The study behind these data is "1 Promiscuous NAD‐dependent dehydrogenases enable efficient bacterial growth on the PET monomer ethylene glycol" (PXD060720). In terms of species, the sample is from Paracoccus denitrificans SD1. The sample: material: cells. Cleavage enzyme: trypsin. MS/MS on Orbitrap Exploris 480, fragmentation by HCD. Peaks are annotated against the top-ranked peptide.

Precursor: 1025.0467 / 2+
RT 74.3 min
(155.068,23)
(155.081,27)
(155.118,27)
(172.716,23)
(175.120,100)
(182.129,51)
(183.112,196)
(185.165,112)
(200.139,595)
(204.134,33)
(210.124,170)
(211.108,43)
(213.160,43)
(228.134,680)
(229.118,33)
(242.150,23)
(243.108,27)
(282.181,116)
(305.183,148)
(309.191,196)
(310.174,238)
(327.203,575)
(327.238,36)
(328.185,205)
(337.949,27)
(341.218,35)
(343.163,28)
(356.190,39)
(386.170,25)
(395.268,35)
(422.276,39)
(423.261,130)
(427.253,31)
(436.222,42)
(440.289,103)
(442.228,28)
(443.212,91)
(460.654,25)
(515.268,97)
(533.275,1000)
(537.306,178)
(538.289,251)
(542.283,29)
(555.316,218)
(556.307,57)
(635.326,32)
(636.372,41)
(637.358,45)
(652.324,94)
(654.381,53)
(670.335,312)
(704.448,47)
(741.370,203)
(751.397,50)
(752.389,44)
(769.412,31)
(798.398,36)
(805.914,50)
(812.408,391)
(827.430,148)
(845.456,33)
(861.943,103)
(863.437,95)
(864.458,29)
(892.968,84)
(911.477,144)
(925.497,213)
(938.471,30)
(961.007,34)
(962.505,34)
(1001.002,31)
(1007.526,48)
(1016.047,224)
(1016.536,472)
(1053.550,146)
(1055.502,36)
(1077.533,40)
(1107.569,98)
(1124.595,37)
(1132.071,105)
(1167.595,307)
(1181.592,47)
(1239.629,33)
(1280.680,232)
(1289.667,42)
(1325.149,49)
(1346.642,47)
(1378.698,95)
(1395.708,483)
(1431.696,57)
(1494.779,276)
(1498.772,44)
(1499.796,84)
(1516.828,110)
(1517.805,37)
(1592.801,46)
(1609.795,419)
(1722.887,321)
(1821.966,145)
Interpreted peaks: y(2)+ +GK = 204.13 | y(3)+ +T = 305.18 | y(4)+ +M = 436.22 | y(5)+ +P = 533.28 | y(6)+ +H = 670.34 | y(7)+ +A = 741.37 | y(8)+ +A = 812.41 | y(9)+ +I = 925.50 | y(10)+ +Q = 1053.55 | y(11)+ +N = 1167.60 | y(12)+ +L = 1280.68 | y(13)+ +D = 1395.71 | y(14)+ +V = 1494.78 | y(15)+ +D = 1609.80 | y(16)+ +L = 1722.89 | y(16)++ = 861.94 | y(17)+ +V = 1821.97 | y(17)++ = 911.48 | y(18)++ +V = 961.01 | b(2)+ +QV = 228.13 | b(3)+ +V = 327.20 | b(4)+ +L = 440.29 | b(5)+ +D = 555.32 | b(6)+ +V = 654.38 | b(7)+ +D = 769.41 | b(10)+ +LNQ = 1124.60 | b(14)+ = 1516.83 | y(5)-H2O+ = 515.27 | y(6)-H2O+ = 652.32 | b(2)-H2O+ = 210.12 | b(2)-NH3+ = 211.11 | b(3)-H2O+ = 309.19 | b(3)-NH3+ = 310.17 | b(4)-H2O+ = 422.28 | b(4)-NH3+ = 423.26 | b(5)-H2O+ = 537.31 | b(5)-NH3+ = 538.29 | b(6)-H2O+ = 636.37 | b(6)-NH3+ = 637.36 | b(7)-H2O+ = 751.40 | b(7)-NH3+ = 752.39 | b(10)-NH3+ = 1107.57 | b(14)-NH3+ = 1499.80 | a(2)+ = 200.14 | precursor-H2O++ = 1016.05 | precursor-NH3++ = 1016.54 | internal-VL-CO = 185.17 | internal-VL = 213.16 | internal-LD = 229.12 | internal-QI = 242.15 | internal-NQ = 243.11 | internal-VLD = 328.19 | internal-DLN = 343.16 | internal-LNQ = 356.19 | internal-VVLD = 427.25 | internal-VDLN = 442.23 | internal-LDVD = 443.21
Proposed sequence: QVVLDVDLNQIAAHPMTGK, high
Calculated monoisotopic mass: 2048.0725 Da
Precursor mass error: +3.1 ppm
Bonds covered: 17 of 18
Source protein: YceI family protein (Pden_0892, A1B0F9)
Location: 134-152
Order not shown by the fragments: G18-K19